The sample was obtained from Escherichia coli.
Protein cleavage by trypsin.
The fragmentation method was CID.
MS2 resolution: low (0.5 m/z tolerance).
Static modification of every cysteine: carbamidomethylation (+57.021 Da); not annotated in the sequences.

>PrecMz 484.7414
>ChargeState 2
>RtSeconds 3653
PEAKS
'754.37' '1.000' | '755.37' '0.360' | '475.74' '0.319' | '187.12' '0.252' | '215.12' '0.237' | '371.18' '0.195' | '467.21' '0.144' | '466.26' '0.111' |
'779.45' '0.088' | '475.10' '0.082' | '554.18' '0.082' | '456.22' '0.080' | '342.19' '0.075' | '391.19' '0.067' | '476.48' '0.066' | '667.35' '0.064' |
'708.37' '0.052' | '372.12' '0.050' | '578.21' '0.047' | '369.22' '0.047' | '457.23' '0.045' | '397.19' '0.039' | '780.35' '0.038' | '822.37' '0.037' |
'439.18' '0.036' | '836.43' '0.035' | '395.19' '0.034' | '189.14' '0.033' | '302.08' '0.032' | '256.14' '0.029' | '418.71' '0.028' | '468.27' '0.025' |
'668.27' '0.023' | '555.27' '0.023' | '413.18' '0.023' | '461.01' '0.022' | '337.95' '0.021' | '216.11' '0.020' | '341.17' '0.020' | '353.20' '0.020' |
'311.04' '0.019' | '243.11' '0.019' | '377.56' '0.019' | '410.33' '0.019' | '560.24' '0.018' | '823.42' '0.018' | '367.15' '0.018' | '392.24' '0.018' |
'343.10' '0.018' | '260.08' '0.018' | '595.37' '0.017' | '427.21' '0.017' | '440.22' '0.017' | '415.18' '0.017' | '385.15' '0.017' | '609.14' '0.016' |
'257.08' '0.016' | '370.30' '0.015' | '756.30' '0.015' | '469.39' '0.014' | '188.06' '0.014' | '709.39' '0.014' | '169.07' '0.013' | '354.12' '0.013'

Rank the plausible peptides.
DVSIM(+31.99)PFK - 0.90

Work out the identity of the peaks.
a2: 187.12
b2: 215.12
b3: 302.08
y3: 391.19
y3 M+1: 392.24
b4-H2O: 397.19
parent-H2O^2: 475.74
y4: 554.18
y4 M+1: 555.27
b5: 578.21
y5: 667.35
y5 M+1: 668.27
y6: 754.37
y6 M+1: 755.37
b7: 822.37
b7 M+1: 823.42
y7-NH3: 836.43

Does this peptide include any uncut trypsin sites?
No missed sites.

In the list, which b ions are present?
b2, b3, b5 and b7.